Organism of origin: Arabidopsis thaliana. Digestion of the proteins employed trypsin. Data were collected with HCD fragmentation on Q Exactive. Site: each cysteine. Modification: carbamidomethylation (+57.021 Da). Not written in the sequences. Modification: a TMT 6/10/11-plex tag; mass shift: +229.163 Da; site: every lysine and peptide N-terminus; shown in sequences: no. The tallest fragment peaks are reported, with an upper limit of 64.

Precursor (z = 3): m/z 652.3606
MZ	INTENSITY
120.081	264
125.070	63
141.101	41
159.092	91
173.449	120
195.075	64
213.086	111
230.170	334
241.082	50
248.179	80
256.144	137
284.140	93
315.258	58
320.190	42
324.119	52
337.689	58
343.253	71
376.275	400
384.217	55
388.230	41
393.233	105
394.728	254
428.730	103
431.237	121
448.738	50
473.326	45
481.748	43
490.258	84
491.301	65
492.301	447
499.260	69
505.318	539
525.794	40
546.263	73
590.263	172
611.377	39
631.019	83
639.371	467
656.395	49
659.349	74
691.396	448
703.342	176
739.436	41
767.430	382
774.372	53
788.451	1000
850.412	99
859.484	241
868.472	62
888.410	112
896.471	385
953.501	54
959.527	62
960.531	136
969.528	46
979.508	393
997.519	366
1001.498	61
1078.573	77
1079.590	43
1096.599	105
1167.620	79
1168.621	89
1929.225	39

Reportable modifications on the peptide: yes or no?
No reportable modification.

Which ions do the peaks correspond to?
120.08 imm F, 159.09 imm W, 230.17 cleaved tag, 256.14 internal PW-28, 284.14 internal PW, 337.69 y3-17^2+, 376.28 y1, 393.23 b1, 394.73 y4^2+, 492.30 b2, 505.32 y2, 611.38 a3, 639.37 b3, 691.40 y3, 739.44 a4, 767.43 b4, 788.45 y4, 859.48 y5, 868.47 a5, 896.47 b5, 969.53 a6, 979.51 b6-18, 997.52 b6, 1078.57 b7-18, 1167.62 b8, 1168.62 b8 13C

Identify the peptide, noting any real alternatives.
YVFQETVAPWEK
Reliability: 99%